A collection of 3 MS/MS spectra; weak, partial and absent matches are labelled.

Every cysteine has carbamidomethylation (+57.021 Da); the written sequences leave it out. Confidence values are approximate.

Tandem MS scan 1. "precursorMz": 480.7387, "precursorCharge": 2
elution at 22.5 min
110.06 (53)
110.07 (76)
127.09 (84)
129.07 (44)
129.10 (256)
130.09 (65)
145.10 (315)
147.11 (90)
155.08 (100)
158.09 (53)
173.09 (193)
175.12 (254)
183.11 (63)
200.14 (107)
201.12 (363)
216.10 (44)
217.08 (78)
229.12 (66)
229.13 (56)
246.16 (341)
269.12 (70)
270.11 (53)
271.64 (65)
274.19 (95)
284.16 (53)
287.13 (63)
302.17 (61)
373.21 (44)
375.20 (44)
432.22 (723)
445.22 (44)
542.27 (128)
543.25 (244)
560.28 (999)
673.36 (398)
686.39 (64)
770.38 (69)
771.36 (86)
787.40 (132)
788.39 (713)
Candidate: ATN(deam)LQGEAR - 75% or ATNLQGEAR isolated at M+1 - 25%
Organism: Homo sapiens
Observed mass: 959.463 Da
Matched peaks (top candidate): 175.12 -> y1, 246.16 -> y2, 375.20 -> y3, 432.22 -> y4, 560.28 -> y5, 673.36 -> y6, 788.39 -> y7, 445.22 -> y8 2+, 173.09 -> b2, 158.09 -> y1-NH3, 229.13 -> y2-NH3, 542.27 -> y5-H2O, 543.25 -> y5-NH3, 271.64 -> y5-H2O 2+, 770.38 -> y7-H2O, 771.36 -> y7-NH3, 155.08 -> b2-H2O, 270.11 -> b3-H2O, 145.10 -> a2, 201.12 -> int. N(deam)L-CO, 217.08 -> int. TN(deam), 229.12 -> int. N(deam)L

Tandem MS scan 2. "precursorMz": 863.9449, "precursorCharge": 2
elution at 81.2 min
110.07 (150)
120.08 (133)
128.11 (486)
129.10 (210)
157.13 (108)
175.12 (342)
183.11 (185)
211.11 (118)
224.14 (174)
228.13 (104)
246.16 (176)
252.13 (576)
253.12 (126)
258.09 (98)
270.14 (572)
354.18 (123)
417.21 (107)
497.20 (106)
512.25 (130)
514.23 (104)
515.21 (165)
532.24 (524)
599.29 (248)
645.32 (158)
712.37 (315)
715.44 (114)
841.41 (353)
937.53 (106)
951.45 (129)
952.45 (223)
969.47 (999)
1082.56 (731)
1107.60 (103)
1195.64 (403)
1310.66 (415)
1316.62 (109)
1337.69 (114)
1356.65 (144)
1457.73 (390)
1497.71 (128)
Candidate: (ac)-LNFDLIQELSHEAR - 99%
PTMs: acetylation on the N-terminus
Bonds covered: 11 of 13
Organism: Homo sapiens
Observed mass: 1725.875 Da
Matched peaks: 175.12 -> y1, 246.16 -> y2, 512.25 -> y4, 599.29 -> y5, 712.37 -> y6, 841.41 -> y7, 969.47 -> y8, 1082.56 -> y9, 1195.64 -> y10, 1310.66 -> y11, 1457.73 -> y12, 270.14 -> b2, 417.21 -> b3, 532.24 -> b4, 645.32 -> b5, 952.45 -> y8-NH3, 252.13 -> b2-H2O, 253.12 -> b2-NH3, 514.23 -> b4-H2O, 515.21 -> b4-NH3, 128.11 -> a1, 110.07 -> Imm-H, 120.08 -> Imm-F

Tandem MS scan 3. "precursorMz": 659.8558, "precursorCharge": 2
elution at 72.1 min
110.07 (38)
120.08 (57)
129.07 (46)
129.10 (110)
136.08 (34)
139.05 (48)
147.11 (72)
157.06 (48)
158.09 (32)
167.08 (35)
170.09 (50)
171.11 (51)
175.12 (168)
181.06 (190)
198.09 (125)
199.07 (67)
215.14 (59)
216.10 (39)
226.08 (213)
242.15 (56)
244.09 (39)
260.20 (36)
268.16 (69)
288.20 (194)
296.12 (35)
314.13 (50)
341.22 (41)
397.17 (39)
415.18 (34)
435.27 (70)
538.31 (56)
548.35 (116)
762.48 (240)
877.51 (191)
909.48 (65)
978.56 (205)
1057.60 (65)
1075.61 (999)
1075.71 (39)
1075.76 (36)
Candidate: (ac)-NSPTDTILFIR - 99%
PTMs: acetylation on the N-terminus
Bonds covered: 9 of 10
Organism: Homo sapiens
Observed mass: 1317.697 Da
Matched peaks: 175.12 -> y1, 288.20 -> y2, 435.27 -> y3, 548.35 -> y4, 762.48 -> y6, 877.51 -> y7, 978.56 -> y8, 1075.61 -> y9, 538.31 -> y9 2+, 157.06 -> b1, 244.09 -> b2, 158.09 -> y1-NH3, 1057.60 -> y9-H2O, 226.08 -> b2-H2O, 129.07 -> a1, 216.10 -> a2, 215.14 -> int. TI, 296.12 -> int. PTD-H2O, 314.13 -> int. PTD, 415.18 -> int. PTDT, 120.08 -> Imm-F

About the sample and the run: Taxonomy: Homo sapiens. The proteins had been digested by trypsin. The experiment used HCD for fragmentation.